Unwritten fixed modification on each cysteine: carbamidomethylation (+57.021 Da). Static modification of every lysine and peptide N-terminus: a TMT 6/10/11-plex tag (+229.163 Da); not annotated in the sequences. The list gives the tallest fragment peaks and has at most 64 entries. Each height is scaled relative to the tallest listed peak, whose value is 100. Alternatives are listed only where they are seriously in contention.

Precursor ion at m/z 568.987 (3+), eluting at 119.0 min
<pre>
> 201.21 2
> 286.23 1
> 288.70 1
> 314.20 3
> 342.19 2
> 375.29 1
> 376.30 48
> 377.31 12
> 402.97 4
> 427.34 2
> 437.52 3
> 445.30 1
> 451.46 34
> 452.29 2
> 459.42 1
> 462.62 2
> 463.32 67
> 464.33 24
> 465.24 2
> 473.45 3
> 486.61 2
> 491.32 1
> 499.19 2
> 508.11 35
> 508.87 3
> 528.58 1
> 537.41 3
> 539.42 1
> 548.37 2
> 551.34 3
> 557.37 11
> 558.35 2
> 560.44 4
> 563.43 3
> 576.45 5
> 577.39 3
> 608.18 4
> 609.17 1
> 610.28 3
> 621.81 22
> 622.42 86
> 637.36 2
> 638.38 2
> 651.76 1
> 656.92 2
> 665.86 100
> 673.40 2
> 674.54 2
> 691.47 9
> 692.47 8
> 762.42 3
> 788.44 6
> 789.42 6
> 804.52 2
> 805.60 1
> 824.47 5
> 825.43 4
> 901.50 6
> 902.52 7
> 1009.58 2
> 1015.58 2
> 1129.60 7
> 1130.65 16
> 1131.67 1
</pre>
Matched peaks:
ion	m/z
y1+	376.30
y1+ isotope	377.31
y5++	402.97
b7++	451.46
y2+	463.32
y2+ isotope	464.33
b8++	508.11
y3+	576.45
b10++	621.81
y4+	691.47
b6+	788.44
b7+	901.50
b9+	1129.60
y8-NH3+	1130.65
y8-NH3+ isotope	1131.67
Assignment: EAGADDILDISK (very strong, 99%)
Molecular formula: C68[13C]8H127N15[15N]2O26
Calculated monoisotopic mass: 1703.9347 Da
Share of listed intensity explained: 49%
Source protein: E3 ubiquitin-protein ligase LRSAM1 (LRSAM1, Q6UWE0)
Protein positions: 27-38
Species: Homo sapiens
Neutral mass: 1703.939 Da
Order not shown by the fragments: E1-D6

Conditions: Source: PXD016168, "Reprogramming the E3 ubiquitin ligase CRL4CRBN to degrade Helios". Species of origin: Homo sapiens. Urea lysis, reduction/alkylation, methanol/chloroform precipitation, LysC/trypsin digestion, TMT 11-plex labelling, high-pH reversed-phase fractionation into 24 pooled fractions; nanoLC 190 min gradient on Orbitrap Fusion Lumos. Experimental condition: run type: fraction series; strain: Jurkat; material: cells; health: T-cell acute lymphoblastic leukemia cell line; time: 4 hours; tmt channels: vehicle (DMSO) x3, ALV1 1 µM, ALV2 1 µM; fraction: 22. Proteins were digested with trypsin. Recorded with CID fragmentation (instrument: Orbitrap Fusion Lumos). The fragment scans are low resolution (about ±0.5 m/z).